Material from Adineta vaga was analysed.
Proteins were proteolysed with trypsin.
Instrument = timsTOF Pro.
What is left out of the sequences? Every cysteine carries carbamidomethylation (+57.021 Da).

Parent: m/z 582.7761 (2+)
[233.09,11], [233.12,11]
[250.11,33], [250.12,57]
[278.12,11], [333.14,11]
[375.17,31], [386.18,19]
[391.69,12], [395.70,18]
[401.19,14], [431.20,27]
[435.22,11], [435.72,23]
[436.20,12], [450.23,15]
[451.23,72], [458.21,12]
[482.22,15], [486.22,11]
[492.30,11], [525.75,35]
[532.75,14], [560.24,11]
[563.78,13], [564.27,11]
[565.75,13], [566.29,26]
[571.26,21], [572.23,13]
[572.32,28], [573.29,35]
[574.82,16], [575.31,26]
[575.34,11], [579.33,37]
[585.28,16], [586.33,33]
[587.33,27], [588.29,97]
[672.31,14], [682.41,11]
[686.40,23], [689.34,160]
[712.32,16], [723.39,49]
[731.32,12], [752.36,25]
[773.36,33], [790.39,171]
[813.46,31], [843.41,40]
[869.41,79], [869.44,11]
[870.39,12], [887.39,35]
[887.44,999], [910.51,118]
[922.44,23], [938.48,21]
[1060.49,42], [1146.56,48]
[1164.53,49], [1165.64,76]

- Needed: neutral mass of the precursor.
  1163.538 Da, obtained as 2 × (m/z − 1.00728).

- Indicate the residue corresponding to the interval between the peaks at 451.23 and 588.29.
  Spacing 137.06 -> histidine (H), residue mass 137.06.

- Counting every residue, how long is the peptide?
  The peptide is 9 residues long.

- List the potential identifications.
  NYPTTHFER
Confidence: near certain, 99%

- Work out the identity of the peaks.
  [(250.12, "a2"), (375.17, "b3"), (386.18, "int(THF)"), (395.70, "y6++"), (431.20, "b7++"), (435.22, "y7-H2O++"), (451.23, "y3"), (458.21, "b4-H2O"), (525.75, "y8++"), (560.24, "b5-NH3"), (571.26, "y4-NH3"), (588.29, "y4"), (672.31, "y5-NH3"), (689.34, "y5"), (773.36, "y6-NH3"), (790.39, "y6"), (887.44, "y7")]

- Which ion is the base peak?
  m/z 887.44 is labelled y7, which refers to the last 7 residues (PTTHFER), charge 1+.

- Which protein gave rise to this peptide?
  Anaphase-promoting complex subunit 7 (EDS130_LOCUS21778, A0A814MP94, Adineta ricciae), residues 507 to 515.

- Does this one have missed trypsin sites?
  No missed sites.